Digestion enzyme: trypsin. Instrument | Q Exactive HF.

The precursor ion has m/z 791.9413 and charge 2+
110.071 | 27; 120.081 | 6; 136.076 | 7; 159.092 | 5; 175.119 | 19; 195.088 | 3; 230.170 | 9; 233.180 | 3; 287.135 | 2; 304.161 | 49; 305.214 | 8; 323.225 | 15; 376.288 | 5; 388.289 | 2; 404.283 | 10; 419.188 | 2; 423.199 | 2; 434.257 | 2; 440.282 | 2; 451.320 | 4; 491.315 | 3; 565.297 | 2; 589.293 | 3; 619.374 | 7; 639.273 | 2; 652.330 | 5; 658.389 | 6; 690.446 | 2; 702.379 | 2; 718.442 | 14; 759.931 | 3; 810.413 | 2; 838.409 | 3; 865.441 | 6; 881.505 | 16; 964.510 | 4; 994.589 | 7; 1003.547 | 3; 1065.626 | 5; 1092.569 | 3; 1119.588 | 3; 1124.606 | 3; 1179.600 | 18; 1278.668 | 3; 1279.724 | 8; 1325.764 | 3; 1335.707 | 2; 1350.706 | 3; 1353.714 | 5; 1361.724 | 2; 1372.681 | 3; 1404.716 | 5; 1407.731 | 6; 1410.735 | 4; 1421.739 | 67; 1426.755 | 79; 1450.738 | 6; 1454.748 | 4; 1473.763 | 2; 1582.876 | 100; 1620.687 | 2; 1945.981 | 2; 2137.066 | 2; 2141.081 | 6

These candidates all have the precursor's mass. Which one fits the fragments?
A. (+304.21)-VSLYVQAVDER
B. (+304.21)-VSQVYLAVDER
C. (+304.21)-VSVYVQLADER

Chosen: B ((+304.21)-VSQVYLAVDER). b and y ions matched: 11 for A, 17 for B and 8 for C.

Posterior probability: 99%
Ion assignments:
1582.88,parent
304.16,y(2)
175.12,y(1)
1179.60,y(10)
881.51,b(5)
718.44,b(4)
404.28,b(1)
1279.72,b(9)
305.21,cleaved tag
619.37,b(3)
136.08,imm Y
994.59,b(6)
865.44,y(7)
1065.63,b(7)
376.29,a(1)
964.51,y(8)
1092.57,y(9)
491.32,b(2)
589.29,y(5)
702.38,y(6)
287.14,y(2)-NH3
690.45,a(4)
419.19,y(3)